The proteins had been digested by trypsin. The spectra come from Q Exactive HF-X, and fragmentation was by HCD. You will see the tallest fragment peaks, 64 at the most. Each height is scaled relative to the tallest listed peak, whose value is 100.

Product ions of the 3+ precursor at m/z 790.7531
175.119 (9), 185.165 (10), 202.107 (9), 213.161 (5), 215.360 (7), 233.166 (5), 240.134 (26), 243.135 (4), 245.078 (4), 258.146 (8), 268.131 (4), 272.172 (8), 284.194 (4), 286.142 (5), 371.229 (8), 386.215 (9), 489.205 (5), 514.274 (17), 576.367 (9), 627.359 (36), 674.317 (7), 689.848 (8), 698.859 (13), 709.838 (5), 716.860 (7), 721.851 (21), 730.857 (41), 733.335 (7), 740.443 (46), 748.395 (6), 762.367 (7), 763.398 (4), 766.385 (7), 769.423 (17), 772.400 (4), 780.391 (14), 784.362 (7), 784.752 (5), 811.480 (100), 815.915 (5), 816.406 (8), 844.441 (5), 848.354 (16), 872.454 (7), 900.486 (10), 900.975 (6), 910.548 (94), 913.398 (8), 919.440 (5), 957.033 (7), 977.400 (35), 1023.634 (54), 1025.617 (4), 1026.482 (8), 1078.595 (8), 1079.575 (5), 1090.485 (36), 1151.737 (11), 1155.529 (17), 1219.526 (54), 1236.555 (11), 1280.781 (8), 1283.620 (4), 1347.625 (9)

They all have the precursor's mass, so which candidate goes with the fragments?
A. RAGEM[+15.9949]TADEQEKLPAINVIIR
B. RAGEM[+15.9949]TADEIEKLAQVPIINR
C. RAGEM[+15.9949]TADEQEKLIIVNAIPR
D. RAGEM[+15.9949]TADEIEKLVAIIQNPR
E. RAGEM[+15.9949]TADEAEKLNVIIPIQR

Best fit: D
For the b and y ions, the match counts are 5 for A, 16 for B, 7 for C, 24 for D and 6 for E.

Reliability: almost certain
Peak labels: y1 at 175.119, int. LV-CO at 185.165, int. LV at 213.161, int. EK-H2O at 240.134, int. EI at 243.135, int. DE at 245.078, int. EK at 258.146, y2 at 272.172, int. IEK at 371.229, y3 at 386.215, b9 2+ at 489.205, y4 at 514.274, y10 2+ at 576.367, y5 at 627.359, b12 2+ at 674.317, b13-H2O 2+ at 721.851, b13 2+ at 730.857, b7 at 733.335, y6 at 740.443, precursor-CH4SO 3+ at 769.423, b14 2+ at 780.391, b8-CH4SO at 784.362, precursor-H2O 3+ at 784.752, y7 at 811.480, b15 2+ at 815.915, b8 at 848.354, b16 2+ at 872.454, y8 at 910.548, b9-CH4SO at 913.398, b9 at 977.400, y9 at 1023.634, b10-CH4SO at 1026.482, b10 at 1090.485, y10 at 1151.737, b11-CH4SO at 1155.529, b11 at 1219.526, y11 at 1280.781, b12-CH4SO at 1283.620, b12 at 1347.625